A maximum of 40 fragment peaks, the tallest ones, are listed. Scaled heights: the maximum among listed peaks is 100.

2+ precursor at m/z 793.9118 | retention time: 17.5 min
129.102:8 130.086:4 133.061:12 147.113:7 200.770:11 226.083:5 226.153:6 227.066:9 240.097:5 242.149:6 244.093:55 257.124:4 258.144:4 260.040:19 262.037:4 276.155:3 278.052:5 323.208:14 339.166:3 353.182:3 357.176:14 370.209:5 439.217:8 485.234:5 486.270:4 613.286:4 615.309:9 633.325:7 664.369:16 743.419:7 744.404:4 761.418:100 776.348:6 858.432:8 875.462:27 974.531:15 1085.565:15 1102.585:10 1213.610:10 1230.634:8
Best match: DQLQQVNPPKYEK - 99%
Mods: none; Elemental formula: C70H111N19O23; Monoisotopic mass: 1585.8100 Da; Mass error: -0.6 ppm; Intensity explained: 82%; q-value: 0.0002; Protein: Myosin heavy chain, muscle isoform X13 (LOC409843, A0A7M7IMM0); Measured neutral mass: 1585.809 Da
Explained peaks: {"147.11": "y1", "276.16": "y2", "439.22": "y3", "664.37": "y5", "761.42": "y6", "875.46": "y7", "974.53": "y8", "1102.59": "y9", "1230.63": "y10", "244.09": "b2", "357.18": "b3", "485.23": "b4", "613.29": "b5", "129.10": "y1-H2O", "130.09": "y1-NH3", "258.14": "y2-H2O", "858.43": "y7-NH3", "1085.57": "y9-NH3", "1213.61": "y10-NH3", "226.08": "b2-H2O", "227.07": "b2-NH3", "339.17": "b3-H2O", "226.15": "PK internal", "242.15": "QL internal", "257.12": "QQ internal", "323.21": "PPK internal", "370.21": "QLQ internal", "486.27": "PPKY internal", "615.31": "PPKYE internal"}

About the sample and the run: The sample originates from Apis mellifera. Nurse bee antennae homogenized in liquid nitrogen, urea/thiourea/CHAPS lysis, trypsin digestion, high pH reversed-phase fractionation into 7 fractions; nano-LC-MS/MS on Q Exactive HF with EASY-nLC 1200; label-free quantification in PEAKS. The proteins underwent trypsin digestion.